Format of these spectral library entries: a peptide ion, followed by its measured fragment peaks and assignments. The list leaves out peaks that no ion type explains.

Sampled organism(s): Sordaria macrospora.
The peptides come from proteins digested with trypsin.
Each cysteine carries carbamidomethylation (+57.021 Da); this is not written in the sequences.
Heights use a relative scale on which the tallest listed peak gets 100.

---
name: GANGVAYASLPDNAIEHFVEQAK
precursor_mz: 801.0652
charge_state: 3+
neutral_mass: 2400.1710
mz: [172.071,207.113,218.149,235.107,243.109,271.141,300.130,304.129,306.143,322.140,327.128,346.208,371.205,382.172,393.176,398.167,399.197,453.207,475.249,574.318,721.383,849.430,858.445,987.487,1001.995,1100.578,1171.595,1480.702,1497.730]
intensity: [7,6,5,10,4,5,15,8,4,7,4,4,11,15,3,5,4,8,8,5,7,3,14,17,2,12,3,5,100]
ann: ["internal NG","internal AY-CO","y2","internal AY","b3","internal NGV","b4","internal YAS-H2O","internal AYA","internal YAS","internal PDN","y3","a5","b5-NH3","internal AYAS","internal PDNA","b5","b6-NH3","y4","y5","y6","y15²⁺","y7","y8","y18²⁺","y9","y10","y13-NH3","y13"]
Estimated probability: 0.99

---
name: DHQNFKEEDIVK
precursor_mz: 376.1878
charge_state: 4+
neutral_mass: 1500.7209
mz: [110.071,120.081,129.102,130.086,147.113,180.137,225.098,228.171,229.155,231.097,235.083,241.082,246.181,253.093,259.092,266.126,359.266,363.142,364.126,381.151,474.292,495.194,505.723,514.723,572.240,614.268,624.252,625.238,642.261,714.362,732.377,753.332,881.390,1125.458]
intensity: [10,40,100,60,98,3,17,12,3,2,5,5,97,90,4,3,14,5,3,26,8,28,3,5,11,8,5,5,35,4,3,5,7,12]
ann: ["imm(H)","imm(F)","y1-H2O","y1-NH3","y1","y3²⁺","a2","y2-H2O","y2-NH3","internal EE-CO","b2-H2O","internal EE-H2O","y2","b2","internal EE","internal HQ","y3","b3-H2O","b3-NH3","b3","y4","b4","b8-H2O²⁺","b8²⁺","b9²⁺","a5","b5-H2O","b5-NH3","b5","y6-H2O","y6","b6-NH3","b7-H2O","b9-H2O"]
Estimated probability: 0.99